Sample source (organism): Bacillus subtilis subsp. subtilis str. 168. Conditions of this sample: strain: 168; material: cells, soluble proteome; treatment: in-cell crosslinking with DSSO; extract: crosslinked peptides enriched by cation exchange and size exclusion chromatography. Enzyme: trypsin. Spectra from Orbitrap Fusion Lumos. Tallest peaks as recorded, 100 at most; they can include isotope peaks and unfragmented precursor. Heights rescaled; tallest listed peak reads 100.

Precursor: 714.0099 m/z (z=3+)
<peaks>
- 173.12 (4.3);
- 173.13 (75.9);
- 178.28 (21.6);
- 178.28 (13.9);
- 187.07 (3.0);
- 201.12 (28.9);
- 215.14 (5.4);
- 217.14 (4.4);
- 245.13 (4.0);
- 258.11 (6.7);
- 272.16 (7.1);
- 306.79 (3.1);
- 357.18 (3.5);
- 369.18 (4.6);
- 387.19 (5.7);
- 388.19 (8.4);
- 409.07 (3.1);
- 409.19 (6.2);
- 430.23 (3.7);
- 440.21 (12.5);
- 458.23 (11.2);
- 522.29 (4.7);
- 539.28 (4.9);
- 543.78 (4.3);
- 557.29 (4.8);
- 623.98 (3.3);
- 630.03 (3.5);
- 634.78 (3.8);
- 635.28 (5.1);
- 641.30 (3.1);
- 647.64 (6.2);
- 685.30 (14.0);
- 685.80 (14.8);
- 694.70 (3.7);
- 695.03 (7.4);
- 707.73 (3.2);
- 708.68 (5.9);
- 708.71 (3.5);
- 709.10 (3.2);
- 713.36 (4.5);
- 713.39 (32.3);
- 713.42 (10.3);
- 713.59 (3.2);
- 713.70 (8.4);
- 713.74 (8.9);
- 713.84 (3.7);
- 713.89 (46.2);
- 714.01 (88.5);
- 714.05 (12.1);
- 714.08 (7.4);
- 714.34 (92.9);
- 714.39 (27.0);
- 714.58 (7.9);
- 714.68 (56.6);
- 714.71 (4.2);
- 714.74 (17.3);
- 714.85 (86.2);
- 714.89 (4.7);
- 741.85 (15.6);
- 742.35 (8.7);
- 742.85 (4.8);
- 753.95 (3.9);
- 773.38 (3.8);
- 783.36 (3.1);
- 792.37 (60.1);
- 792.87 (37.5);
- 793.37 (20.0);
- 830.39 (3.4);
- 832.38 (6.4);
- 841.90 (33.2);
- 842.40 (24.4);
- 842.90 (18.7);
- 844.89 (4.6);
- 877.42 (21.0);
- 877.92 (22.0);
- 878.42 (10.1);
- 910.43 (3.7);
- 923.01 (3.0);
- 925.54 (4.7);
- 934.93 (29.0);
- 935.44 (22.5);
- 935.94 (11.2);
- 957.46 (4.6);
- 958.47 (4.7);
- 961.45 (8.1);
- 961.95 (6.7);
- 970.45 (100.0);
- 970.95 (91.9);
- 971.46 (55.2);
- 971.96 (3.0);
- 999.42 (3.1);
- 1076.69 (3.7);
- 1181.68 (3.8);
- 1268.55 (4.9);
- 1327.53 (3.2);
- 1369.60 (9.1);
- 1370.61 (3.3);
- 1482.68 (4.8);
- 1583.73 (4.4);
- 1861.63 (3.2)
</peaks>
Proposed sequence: SIADAVTLTNDEHGVAHMMK (confidence 0.99)
Mods: none
Chemical formula: C89H146N26O31S2
Precursor mass error: -0.5 ppm
Matched intensity: 71%
Bond coverage: 11 of 19
Order not fixed by the main ion series: S1-I2, N10-E12, G14-H17, M18-K20
What each peak is: 173.13: a2 | 187.07: int(AD) | 201.12: b2 | 215.14: int(TL) | 258.11: int(ADA) | 272.16: b3 | 357.18: int(ADAV) | 369.18: b4-H2O | 387.19: b4 | 409.19: y3 | 430.23: a5 | 440.21: b5-H2O | 458.23: b5 | 539.28: b6-H2O | 557.29: b6 | 634.78: y11(2+) | 635.28: y11(2+) iso1 | 685.30: y12(2+) | 685.80: y12(2+) iso1 | 714.01: precursor(3+) | 714.34: precursor(3+) iso1 | 714.68: precursor(3+) iso2 | 741.85: y13(2+) | 742.35: y13(2+) iso1 | 742.85: y13(2+) iso2 | 773.38: y7 | 783.36: y14-H2O(2+) | 792.37: y14(2+) | 792.87: y14(2+) iso1 | 793.37: y14(2+) iso2 | 841.90: y15(2+) | 842.40: y15(2+) iso1 | 842.90: y15(2+) iso2 | 877.42: y16(2+) | 877.92: y16(2+) iso1 | 878.42: y16(2+) iso2 | 910.43: y8 | 934.93: y17(2+) | 935.44: y17(2+) iso1 | 935.94: y17(2+) iso2 | 961.45: y18-H2O(2+) | 961.95: y18-H2O(2+) iso1 | 970.45: y18(2+) | 970.95: y18(2+) iso1 | 971.46: y18(2+) iso2 | 971.96: y18(2+) iso3 | 1268.55: y11 | 1369.60: y12 | 1370.61: y12 iso1 | 1482.68: y13 | 1583.73: y14